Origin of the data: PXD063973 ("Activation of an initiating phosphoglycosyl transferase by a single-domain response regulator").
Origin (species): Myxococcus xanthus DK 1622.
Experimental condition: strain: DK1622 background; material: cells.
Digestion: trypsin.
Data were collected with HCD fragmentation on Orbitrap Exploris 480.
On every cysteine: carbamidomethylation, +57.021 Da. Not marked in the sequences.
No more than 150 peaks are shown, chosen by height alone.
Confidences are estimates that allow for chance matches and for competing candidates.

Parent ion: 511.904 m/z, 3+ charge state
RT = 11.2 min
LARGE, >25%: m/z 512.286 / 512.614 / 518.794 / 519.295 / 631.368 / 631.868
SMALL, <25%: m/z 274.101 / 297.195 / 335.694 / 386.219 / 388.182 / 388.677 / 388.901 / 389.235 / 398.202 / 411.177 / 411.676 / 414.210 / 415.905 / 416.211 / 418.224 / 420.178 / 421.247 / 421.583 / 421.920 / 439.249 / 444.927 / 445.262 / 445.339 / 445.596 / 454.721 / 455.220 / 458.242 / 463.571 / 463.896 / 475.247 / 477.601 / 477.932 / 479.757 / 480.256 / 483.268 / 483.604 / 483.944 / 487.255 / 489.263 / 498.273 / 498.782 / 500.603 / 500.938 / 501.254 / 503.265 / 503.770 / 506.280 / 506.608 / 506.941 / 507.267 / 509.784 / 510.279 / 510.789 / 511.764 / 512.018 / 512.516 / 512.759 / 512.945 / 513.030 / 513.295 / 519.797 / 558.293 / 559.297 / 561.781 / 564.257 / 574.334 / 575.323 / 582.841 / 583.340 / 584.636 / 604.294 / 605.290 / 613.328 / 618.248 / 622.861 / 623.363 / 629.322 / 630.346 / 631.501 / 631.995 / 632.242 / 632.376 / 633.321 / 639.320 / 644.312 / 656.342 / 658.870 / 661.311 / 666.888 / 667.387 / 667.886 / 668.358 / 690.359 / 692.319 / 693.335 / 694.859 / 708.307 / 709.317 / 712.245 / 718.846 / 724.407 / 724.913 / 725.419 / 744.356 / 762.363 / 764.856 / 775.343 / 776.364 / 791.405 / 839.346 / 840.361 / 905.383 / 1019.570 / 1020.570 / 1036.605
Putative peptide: RGFGGEGEDAAAPGDK
Match confidence: 90%
Mods: none
Formula: C63H96N20O25
Backbone bonds with an ion: 9 of 15
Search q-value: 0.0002
Protein match: Sec-independent protein translocase protein TatA (tatA, Q1D854)
Position in protein: 51-66
Species: Myxococcus xanthus
Precursor neutral mass: 1532.690 Da
Residues the ladder does not order: R1-G4, P13-K16
Peak identities:
mz,ion
416.211,y4
487.255,y5
558.293,y6
629.322,y7
744.356,y8
418.224,b4
475.247,b5
604.294,b6
661.311,b7
905.383,b9
398.202,y4-H2O
559.297,y6 iso1